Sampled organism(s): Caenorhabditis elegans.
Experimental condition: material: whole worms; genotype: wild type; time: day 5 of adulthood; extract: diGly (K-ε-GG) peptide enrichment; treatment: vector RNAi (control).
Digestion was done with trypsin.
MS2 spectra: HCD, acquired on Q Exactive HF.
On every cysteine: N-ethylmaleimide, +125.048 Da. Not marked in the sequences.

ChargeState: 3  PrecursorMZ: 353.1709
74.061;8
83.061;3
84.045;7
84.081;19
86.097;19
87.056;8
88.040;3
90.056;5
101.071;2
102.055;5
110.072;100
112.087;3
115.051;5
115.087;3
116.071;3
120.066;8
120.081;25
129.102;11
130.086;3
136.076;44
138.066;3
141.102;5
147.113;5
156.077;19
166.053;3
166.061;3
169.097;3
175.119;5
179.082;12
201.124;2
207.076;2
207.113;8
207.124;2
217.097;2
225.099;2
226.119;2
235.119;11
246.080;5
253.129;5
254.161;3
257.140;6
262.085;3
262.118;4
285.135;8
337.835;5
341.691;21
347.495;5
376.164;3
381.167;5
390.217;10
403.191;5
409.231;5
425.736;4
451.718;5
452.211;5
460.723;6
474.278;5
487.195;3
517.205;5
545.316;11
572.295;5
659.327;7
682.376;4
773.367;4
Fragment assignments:
156.077	y1
253.129	y2
409.231	y3
572.295	y4
659.327	y5
773.367	y6
460.723	y7++
285.135	b2
403.191	b6++
451.718	b7++
138.066	y1-H2O
235.119	y2-H2O
452.211	y7-NH3++
381.167	b3-H2O
257.140	a2
347.495	precursor-NH3+++
254.161	int. RP
262.118	int. FN
87.056	Imm-N
110.072	Imm-H
112.087	Imm-R-NH3
120.081	Imm-F
136.076	Imm-Y
First choice: HFNSYRPH
Probability correct: 99%
Could also be: none in contention
Mods: none; Neutral mass: 1056.491 Da; Stretches of unproven order: none